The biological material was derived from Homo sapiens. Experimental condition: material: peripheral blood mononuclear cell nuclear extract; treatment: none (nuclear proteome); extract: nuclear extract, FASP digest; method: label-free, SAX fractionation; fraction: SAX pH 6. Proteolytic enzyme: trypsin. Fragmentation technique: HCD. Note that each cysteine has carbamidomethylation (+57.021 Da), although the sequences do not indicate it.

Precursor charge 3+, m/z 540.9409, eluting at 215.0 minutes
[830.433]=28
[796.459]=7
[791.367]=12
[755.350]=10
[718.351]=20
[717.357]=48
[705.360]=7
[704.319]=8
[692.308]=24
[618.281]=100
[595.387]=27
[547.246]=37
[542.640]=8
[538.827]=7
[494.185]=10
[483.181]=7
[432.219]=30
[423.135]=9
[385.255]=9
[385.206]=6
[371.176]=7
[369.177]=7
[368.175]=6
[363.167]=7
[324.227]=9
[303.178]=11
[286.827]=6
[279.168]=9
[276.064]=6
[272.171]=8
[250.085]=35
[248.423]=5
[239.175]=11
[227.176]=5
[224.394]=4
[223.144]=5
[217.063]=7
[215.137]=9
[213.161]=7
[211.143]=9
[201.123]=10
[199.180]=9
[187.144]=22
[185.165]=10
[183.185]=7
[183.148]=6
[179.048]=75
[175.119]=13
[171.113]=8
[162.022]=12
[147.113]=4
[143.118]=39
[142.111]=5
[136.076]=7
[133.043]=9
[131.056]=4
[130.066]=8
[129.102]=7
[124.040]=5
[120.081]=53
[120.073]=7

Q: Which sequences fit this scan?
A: GLFCDVVLVADEQR - firm

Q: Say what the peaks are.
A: 175.12 y1 +R; 303.18 y2 +Q; 432.22 y3 +E; 547.25 y4 +D; 618.28 y5 +A; 717.36 y6 +V; 830.43 y7 +L; 171.11 b2 +GL; 692.31 b6; 791.37 b7 +V; 143.12 a2; 185.17 int. VL-CO; 213.16 int. VL; 276.06 int. CD; 423.14 int. FCD; 120.08 immonium F; 133.04 immonium C(cam)

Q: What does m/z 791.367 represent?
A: Peak m/z 791.367 -> b7: the first 7 residues (GLFCDVV), charge 1+.

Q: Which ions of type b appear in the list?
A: b2, b6 and b7.